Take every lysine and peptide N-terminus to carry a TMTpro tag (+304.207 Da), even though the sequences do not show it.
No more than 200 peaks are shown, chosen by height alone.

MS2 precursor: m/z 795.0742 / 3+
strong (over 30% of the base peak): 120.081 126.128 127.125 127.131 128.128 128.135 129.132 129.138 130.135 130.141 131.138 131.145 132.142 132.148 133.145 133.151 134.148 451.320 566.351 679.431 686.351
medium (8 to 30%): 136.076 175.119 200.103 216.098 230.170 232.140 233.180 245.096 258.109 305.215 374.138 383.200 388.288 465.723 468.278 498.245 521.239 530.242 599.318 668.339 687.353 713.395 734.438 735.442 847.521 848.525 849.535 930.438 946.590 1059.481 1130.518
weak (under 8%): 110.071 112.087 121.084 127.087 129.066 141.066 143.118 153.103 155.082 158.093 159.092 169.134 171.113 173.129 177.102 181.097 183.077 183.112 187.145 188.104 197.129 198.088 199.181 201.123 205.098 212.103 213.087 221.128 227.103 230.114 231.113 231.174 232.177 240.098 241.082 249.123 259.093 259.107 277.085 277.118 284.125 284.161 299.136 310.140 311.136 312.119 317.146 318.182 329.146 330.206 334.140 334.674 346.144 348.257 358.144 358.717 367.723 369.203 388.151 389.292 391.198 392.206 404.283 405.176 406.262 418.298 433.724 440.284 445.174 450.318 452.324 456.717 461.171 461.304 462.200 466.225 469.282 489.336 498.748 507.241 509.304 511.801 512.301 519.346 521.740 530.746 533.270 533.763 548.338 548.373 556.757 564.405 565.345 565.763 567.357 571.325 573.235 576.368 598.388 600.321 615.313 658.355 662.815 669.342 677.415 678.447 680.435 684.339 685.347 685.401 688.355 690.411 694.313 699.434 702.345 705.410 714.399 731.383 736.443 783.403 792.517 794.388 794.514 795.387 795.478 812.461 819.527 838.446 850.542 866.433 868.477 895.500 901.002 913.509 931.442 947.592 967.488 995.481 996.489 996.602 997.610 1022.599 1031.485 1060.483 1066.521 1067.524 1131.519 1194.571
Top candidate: YMSPM(ox)EAQEFGILDK - 99%
Mods: oxidation on M5
Chemical formula: C94[13C]14H169N19[15N]4O32S2
Calculated mass: 2382.2097 Da
Precursor mass error: -3.7 ppm
Backbone bonds with an ion: 13 of 14
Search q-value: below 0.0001
From protein: ATP-dependent Clp protease proteolytic subunit, mitochondrial (CLPP, Q16740)
Location: 229-243
Observed mass: 2382.201 Da
Stretches of unproven order: Q8-E9
Peak labels:
- 451.320: y1
- 566.351: y2
- 679.431: y3
- 792.517: y4
- 849.535: y5
- 996.602: y6
- 468.278: b1
- 599.318: b2
- 686.351: b3
- 783.403: b4
- 930.438: b5
- 1059.481: b6
- 1130.518: b7
- 548.338: y2-H2O
- 668.339: b3-H2O
- 995.481: b6-CH4SO
- 1066.521: b7-CH4SO
- 1194.571: b8-CH4SO
- 440.284: a1
- 571.325: a2
- 658.355: a3
- 1031.485: a6
- 143.118: internal GI-CO
- 171.113: internal GI
- 177.102: internal FG-CO
- 200.103: internal AQ
- 205.098: internal FG
- 230.114: internal QE-CO
- 240.098: internal QE-H2O
- 245.096: internal PM(ox)
- 249.123: internal EF-CO
- 258.109: internal QE
- 259.107: internal EF-H2O
- 277.085: internal M(ox)E
- 277.118: internal EF
- 311.136: internal EAQ-H2O
- 318.182: internal FGI
- 329.146: internal EAQ
- 334.140: internal EFG
- 374.138: internal PM(ox)E
- 405.176: internal QEF
- 445.174: internal PM(ox)EA
- 461.171: internal SPM(ox)E
- 462.200: internal QEFG
- 573.235: internal PM(ox)EAQ
- 120.081: Imm-F
- 136.076: Imm-Y
- 305.215: tag ion
- 126.128: reporter ion
- 127.125: reporter ion
- 127.131: reporter ion
- 128.128: reporter ion
- 128.135: reporter ion
- 129.132: reporter ion
- 129.138: reporter ion
- 130.135: reporter ion
- 130.141: reporter ion
- 131.138: reporter ion
- 131.145: reporter ion
- 132.142: reporter ion
- 132.148: reporter ion
- 133.145: reporter ion
- 133.151: reporter ion
- 134.148: reporter ion
- 121.084: Imm-F iso1
- 452.324: y1 iso1
- 469.282: b1 iso1
- 567.357: y2 iso1
- 600.321: b2 iso1
- 669.342: b3-H2O iso1
- 680.435: y3 iso1
- 687.353: b3 iso1
- 688.355: b3 iso2
- 850.542: y5 iso1
- 931.442: b5 iso1
- 996.489: b6-CH4SO iso1
- 997.610: y6 iso1
- 1060.483: b6 iso1
- 1067.524: b7-CH4SO iso1
- 1131.519: b7 iso1

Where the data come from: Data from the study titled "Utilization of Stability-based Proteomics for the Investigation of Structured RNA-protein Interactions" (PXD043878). The analysed material came from Homo sapiens. Recorded for this sample: strain: LNCaP; material: nuclear lysate. Protein cleavage by trypsin. Instrument used: Orbitrap Exploris 480. Fragmentation used: HCD.